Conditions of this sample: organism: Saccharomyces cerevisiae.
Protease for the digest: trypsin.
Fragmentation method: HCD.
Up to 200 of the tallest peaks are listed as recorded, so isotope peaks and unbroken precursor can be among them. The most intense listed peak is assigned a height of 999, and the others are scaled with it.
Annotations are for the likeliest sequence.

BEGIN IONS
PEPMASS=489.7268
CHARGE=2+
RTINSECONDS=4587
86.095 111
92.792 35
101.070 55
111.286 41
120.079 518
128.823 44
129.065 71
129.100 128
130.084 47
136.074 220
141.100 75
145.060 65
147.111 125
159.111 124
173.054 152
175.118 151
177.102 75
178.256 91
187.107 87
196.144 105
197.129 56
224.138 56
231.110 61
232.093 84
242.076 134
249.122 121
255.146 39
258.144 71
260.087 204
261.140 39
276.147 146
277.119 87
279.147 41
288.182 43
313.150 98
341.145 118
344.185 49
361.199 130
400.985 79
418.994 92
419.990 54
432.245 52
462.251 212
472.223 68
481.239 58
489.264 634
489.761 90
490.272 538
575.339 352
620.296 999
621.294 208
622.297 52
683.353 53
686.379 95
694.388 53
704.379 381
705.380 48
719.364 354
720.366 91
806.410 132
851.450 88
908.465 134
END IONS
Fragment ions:
m/z 175.12: y1 +R
m/z 361.20: y2 +W
m/z 620.30: y4 +MQ
m/z 719.36: y5 +V
m/z 806.41: y6 +S
m/z 173.05: b2 +DG
m/z 260.09: b3 +S
m/z 472.22: y3-NH3
m/z 242.08: b3-H2O
m/z 341.15: b4-H2O
m/z 145.06: a2
m/z 232.09: a3
m/z 101.07: immonium Q
m/z 621.29: y4+i
m/z 622.30: y4+2i
m/z 720.37: y5+i
Proposed peptide: DGSVMQWR
Posterior probability: 99%
Mods: none | Molecular formula: C41H63N13O13S | Explained intensity: 34% | Observed mass: 977.439 Da | Residues the ladder does not order: D1-G2, M5-Q6
Probable second peptide in the scan: AGFEISVEK (2+), giving b2 129.07, y1 147.11, y5 575.34, y6 704.38, y7 851.45, y8 908.47